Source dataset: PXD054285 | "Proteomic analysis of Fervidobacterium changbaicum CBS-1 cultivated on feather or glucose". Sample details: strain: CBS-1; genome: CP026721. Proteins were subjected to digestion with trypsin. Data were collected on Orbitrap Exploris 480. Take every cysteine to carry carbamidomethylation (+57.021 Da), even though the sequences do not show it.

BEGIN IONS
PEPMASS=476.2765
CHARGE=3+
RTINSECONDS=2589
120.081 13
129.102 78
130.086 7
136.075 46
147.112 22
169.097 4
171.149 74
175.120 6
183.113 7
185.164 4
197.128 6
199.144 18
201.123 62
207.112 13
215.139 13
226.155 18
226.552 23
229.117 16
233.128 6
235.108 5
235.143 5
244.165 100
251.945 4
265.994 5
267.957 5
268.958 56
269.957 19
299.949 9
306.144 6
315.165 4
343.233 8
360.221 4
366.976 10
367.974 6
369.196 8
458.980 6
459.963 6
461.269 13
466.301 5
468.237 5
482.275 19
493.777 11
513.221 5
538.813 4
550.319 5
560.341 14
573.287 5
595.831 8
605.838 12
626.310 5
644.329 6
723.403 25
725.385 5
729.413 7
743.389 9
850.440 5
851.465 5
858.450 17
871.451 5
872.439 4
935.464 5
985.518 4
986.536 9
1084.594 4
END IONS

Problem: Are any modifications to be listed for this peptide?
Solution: Nope.

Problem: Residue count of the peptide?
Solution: 13 amino acid residues.

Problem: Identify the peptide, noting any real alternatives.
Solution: VVEIKEDGTIVPK (confident)

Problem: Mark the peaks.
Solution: 147.11 (y1), 244.17 (y2), 343.23 (y3), 729.41 (y7), 858.45 (y8), 493.78 (y9^2+), 550.32 (y10^2+), 199.14 (b2), 1084.59 (b10), 129.10 (y1-H2O), 130.09 (y1-NH3), 226.16 (y2-H2O), 605.84 (y11-H2O^2+), 171.15 (a2)

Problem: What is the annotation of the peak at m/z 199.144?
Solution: m/z 199.144 = b2; the first 2 residues (VV), charge 1+.

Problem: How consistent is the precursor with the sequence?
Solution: The calculated value is m/z 476.2766, and the resulting error is -0.2 ppm.